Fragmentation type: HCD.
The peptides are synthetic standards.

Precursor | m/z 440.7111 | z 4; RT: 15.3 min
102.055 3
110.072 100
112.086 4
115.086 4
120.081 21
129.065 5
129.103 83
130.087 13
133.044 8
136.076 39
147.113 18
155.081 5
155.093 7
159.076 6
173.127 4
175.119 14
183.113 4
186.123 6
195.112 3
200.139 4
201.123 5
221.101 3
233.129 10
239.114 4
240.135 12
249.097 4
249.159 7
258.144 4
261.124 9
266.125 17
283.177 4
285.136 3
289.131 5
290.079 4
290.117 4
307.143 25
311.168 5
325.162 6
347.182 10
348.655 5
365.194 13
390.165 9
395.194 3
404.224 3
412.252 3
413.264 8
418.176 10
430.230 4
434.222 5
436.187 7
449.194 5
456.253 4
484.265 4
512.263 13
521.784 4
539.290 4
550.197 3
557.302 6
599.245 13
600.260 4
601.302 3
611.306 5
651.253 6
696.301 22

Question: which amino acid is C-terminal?
Lysine [K].

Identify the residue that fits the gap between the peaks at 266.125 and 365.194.
Spacing 99.069 -> valine (V), residue mass 99.068.

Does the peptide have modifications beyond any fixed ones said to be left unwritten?
Yes - carbamidomethylation on C13.

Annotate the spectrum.
102.055 E immonium
110.072 H immonium
120.081 F immonium
129.103 y1-H2O
130.087 y1-NH3
133.044 C(cam) immonium
136.076 Y immonium
147.113 y1
159.076 int. TG
221.101 int. HT-H2O
233.129 int. PY-CO
239.114 int. HT
240.135 int. EK-H2O
249.097 b2-NH3
258.144 int. EK
261.124 int. PY
266.125 b2
285.136 int. FH
289.131 y2-H2O
290.079 int. EC[Carbamidomethyl]
290.117 y2-NH3
307.143 y2
325.162 b5^2
347.182 b3-H2O
348.655 y5^2
365.194 b3
390.165 int. PYE
395.194 b7-H2O^2
418.176 y3-H2O
436.187 y3
484.265 a4
512.263 b4
550.197 int. PYEC[Carbamidomethyl]
599.245 y4
696.301 y5

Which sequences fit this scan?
{"HQVFHTGEKPYEC[Carbamidomethyl]K": "99%"}

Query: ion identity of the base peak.
It is H immonium at m/z 110.072: the immonium ion of histidine.

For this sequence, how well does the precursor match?
The error is +0.3 ppm relative to the theoretical m/z of 440.7110.

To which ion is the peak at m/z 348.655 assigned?
Ion y5^2 is the peak at m/z 348.655: the last 5 residues (PYECK), charge 2+.

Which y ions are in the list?
y1, y2, y3, y4 and y5.